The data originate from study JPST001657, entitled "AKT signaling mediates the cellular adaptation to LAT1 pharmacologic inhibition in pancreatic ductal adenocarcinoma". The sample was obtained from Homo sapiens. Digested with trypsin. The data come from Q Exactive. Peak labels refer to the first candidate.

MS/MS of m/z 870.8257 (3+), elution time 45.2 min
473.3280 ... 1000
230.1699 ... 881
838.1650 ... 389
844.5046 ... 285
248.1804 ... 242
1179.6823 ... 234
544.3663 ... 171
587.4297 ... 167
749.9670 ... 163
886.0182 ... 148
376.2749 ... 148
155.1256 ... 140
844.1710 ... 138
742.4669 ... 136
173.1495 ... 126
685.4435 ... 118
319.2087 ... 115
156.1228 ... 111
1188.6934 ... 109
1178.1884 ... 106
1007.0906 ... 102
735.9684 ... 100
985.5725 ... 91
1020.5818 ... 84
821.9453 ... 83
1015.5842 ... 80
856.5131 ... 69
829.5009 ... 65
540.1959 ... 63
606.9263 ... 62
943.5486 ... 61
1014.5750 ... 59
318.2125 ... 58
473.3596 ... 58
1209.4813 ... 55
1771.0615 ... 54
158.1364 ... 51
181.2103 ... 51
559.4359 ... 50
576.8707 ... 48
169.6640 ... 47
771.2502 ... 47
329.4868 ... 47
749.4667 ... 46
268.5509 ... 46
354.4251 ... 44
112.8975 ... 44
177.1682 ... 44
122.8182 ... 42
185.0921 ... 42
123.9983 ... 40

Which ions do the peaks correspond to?
230.1699: cleaved tag; 376.2749: y1; 473.3280: y2; 544.3663: y3; 559.4359: a1; 587.4297: b1; 685.4435: b6-H3PO4++; 742.4669: y5; 749.9670: b7-H3PO4++; 838.1650: precursor-H3PO4+++; 856.5131: y7; 886.0182: b11-H3PO4++; 943.5486: y8; 1014.5750: y9; 1020.5818: b14-H3PO4++; 1771.0615: b11-H3PO4

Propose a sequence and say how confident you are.
(+229.16)-K(+229.16)VS(+79.97)K(+229.16)QEEASGGPTAPK(+229.16)
Confidence: 99%

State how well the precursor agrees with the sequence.
The expected m/z is 870.8273, making the error -1.9 ppm.

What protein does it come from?
Vasodilator-stimulated phosphoprotein (VASP, P50552), residues 237 to 252.

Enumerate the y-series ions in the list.
y1, y2, y3, y5, y7, y8 and y9.

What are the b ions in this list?
b1.